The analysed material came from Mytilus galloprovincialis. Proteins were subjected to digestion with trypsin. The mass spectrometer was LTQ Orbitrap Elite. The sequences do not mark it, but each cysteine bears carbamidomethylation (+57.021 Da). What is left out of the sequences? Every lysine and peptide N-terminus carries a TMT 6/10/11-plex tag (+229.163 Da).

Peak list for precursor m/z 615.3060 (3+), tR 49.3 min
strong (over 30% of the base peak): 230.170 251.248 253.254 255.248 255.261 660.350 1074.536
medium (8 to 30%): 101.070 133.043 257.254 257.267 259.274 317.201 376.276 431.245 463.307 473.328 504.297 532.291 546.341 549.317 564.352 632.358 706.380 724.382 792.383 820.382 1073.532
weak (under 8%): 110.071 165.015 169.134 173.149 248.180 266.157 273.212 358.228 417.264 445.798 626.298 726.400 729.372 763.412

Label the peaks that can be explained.
y1 +K 376.276, y2 +S 463.307, y3 +T 564.352, y4 +C 724.382, b1 +S 317.201, b2 +N 431.245, b3 +T 532.291, b4 +Q 660.350, b5 +C 820.382, y3-H2O 546.341, y4-H2O 706.380, a3 504.297, a4 632.358, a5 792.383, Imm-Q 101.070, Imm-C(cam) 133.043, cleaved tag 230.170

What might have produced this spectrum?
SNTQCATQCTSK [99%]

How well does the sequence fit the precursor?
Calc. m/z 615.3063, error -0.4 ppm.

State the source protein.
Uncharacterized protein (MGAL_10B051471, A0A8B6DJJ5), residues 25 to 36.